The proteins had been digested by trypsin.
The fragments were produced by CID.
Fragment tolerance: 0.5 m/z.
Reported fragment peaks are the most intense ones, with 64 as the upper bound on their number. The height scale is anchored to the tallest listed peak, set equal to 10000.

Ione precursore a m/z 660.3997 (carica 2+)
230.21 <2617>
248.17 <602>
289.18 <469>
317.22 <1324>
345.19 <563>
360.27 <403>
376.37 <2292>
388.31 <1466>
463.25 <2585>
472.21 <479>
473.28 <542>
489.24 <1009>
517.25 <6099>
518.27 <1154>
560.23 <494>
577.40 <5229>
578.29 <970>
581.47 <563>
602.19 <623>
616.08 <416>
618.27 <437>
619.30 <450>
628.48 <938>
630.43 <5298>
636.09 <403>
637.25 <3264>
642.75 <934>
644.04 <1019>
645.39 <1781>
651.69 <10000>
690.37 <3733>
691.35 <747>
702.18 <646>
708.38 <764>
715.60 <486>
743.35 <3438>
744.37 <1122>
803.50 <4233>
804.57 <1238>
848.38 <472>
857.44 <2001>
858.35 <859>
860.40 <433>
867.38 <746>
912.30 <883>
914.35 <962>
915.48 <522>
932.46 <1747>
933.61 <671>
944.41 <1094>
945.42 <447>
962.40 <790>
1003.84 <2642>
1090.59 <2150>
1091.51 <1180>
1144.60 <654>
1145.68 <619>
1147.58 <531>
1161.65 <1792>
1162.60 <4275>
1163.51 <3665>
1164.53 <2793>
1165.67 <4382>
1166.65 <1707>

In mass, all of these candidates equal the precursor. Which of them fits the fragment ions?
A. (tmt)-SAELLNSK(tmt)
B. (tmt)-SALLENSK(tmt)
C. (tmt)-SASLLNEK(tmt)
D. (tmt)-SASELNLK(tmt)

A
Matching the b and y ions to the spectrum gives 14 for A, 10 for B, 7 for C and 7 for D.

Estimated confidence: secure
Annotated peaks:
- a1, 289.18
- b1, 317.22
- a2, 360.27
- y1, 376.37
- b2, 388.31
- y2, 463.25
- a3, 489.24
- b3, 517.25
- b3 M+1, 518.27
- y3-17, 560.23
- y3, 577.40
- y3 M+1, 578.29
- b4, 630.43
- precursor-18^2+, 651.69
- y4, 690.37
- y4 M+1, 691.35
- b5, 743.35
- b5 M+1, 744.37
- y5, 803.50
- y5 M+1, 804.57
- b6, 857.44
- b6 M+1, 858.35
- y6, 932.46
- y6 M+1, 933.61
- b7, 944.41
- b7 M+1, 945.42